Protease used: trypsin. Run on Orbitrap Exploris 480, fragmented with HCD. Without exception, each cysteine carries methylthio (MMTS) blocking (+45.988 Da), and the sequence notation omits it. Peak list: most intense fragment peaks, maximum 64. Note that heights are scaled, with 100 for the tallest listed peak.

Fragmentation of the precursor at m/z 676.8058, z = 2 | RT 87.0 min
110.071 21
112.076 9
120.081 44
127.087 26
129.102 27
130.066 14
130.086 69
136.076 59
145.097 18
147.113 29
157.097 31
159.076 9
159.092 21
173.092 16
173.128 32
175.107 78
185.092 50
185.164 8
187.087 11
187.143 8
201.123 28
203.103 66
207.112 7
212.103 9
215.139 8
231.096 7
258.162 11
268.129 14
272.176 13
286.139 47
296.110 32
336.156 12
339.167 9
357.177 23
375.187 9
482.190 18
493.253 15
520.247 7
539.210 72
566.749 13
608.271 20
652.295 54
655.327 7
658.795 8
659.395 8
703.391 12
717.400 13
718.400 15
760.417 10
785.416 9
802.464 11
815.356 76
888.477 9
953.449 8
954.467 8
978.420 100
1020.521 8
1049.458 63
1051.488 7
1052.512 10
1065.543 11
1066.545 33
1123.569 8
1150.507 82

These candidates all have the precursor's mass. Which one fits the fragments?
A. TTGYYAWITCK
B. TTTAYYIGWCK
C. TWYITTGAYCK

Chosen: B (TTTAYYIGWCK). Matched b and y fragment ions: 4 for A, 11 for B and 2 for C.

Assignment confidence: very strong
Ions assigned: 147.113: y1; 296.110: y2; 482.190: y3; 539.210: y4; 652.295: y5; 815.356: y6; 978.420: y7; 1049.458: y8; 1150.507: y9; 203.103: b2; 375.187: b4; 129.102: y1-H2O; 130.086: y1-NH3; 566.749: y9-H2O^2; 185.092: b2-H2O; 286.139: b3-H2O; 357.177: b4-H2O; 175.107: a2; 145.097: int TA-CO; 173.092: int TA; 336.156: int TAY; 136.076: Y immonium; 159.092: W immonium